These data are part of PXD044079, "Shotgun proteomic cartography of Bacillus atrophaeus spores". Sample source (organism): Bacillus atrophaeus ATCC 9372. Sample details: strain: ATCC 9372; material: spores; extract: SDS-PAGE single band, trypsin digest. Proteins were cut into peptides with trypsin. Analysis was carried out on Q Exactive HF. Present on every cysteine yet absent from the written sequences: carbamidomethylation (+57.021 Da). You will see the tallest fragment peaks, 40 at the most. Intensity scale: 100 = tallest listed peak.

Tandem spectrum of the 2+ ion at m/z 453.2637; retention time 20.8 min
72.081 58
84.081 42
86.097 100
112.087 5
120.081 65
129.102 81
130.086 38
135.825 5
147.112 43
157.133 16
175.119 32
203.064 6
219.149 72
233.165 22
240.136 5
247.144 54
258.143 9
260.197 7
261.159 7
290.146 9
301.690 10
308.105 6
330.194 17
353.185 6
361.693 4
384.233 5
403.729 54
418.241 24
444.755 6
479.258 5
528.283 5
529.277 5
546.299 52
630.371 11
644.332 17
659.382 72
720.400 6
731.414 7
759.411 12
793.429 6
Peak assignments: y1 +R 175.119 | y2 +D 290.146 | y3 +K 418.241 | y4 +Q 546.299 | y5 +I 659.382 | y5++ 330.194 | y6++ +F 403.729 | b2 +VF 247.144 | b6 731.414 | y4-H2O 528.283 | y4-NH3 529.277 | a2 219.149 | parent-NH3++ 444.755 | int(FI-CO) 233.165 | int(FI) 261.159 | Imm-V 72.081 | Imm-K-NH3 84.081 | Imm-L/I 86.097 | Imm-R-NH3 112.087 | Imm-F 120.081
Match: VFIQKDR (near certain, 99%)
Mods: none
Monoisotopic mass: 904.5131 Da
Share of listed intensity explained: 70%
Protein: Aldehyde dehydrogenase (BATR1942_08325, A0ABM5LXD2)
Protein positions: 306-312
Organism: Bacillus atrophaeus
Neutral mass: 904.513 Da
Residues whose order the peaks leave open: none